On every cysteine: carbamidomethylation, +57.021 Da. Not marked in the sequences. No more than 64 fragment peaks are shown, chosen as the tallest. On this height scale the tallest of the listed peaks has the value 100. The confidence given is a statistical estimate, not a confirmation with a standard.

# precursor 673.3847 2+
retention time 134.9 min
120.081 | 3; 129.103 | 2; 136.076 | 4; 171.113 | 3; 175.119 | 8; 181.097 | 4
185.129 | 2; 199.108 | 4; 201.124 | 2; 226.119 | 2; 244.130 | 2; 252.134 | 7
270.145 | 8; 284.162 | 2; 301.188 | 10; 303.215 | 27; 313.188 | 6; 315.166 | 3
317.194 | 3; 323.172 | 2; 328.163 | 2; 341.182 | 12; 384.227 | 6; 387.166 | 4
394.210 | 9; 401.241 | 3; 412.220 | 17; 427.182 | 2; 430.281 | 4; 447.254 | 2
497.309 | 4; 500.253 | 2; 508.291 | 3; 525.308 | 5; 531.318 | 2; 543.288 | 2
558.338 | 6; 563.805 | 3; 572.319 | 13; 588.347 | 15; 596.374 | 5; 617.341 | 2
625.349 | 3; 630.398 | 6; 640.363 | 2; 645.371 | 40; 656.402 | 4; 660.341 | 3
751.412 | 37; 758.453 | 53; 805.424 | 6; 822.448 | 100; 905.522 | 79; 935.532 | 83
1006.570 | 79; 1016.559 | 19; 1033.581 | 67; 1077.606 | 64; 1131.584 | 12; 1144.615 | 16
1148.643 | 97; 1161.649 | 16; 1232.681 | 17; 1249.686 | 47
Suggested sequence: IAQQFLSQLAAR
Confidence: confident
PTMs: none | Chemical formula: C60H100N18O17 | Monoisotopic mass: 1344.7514 Da | Mass error: +2.6 ppm | Bond coverage: 10 of 11 | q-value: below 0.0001 | From protein: U3 small nucleolar ribonucleoprotein complex-associated protein, putative (BN1205_047710, B9PUT6) | Position in protein: 99-110 | Species: Toxoplasma gondii | Order not fixed by the main ion series: none
Matched peaks:
mz,ion
175.119,y1
317.194,y3
430.281,y4
558.338,y5
645.371,y6
758.453,y7
905.522,y8
1033.581,y9
1161.649,y10
1232.681,y11
185.129,b2
313.188,b3
1016.559,y9-NH3
508.291,y9-H2O++
1144.615,y10-NH3
572.319,y10-H2O++
328.163,AQQ internal
384.227,QLAA internal
120.081,imm. F

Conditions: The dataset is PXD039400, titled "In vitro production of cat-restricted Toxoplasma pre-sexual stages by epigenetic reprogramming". Organisms in this study: Homo sapiens and Toxoplasma gondii RH. Experimental condition: strain: RH AP2XII-1 mAID / AP2XI-2 mAID; material: infected human foreskin fibroblast cells; genotype: AP2XII-1 and AP2XI-2 conditional double knockdown (auxin-inducible degron); treatment: indole-3-acetic acid (AP2 depletion); time: 48 h; medium: DMEM with 10% fetal bovine serum. The sample was digested using trypsin. Data acquired on Q Exactive HF.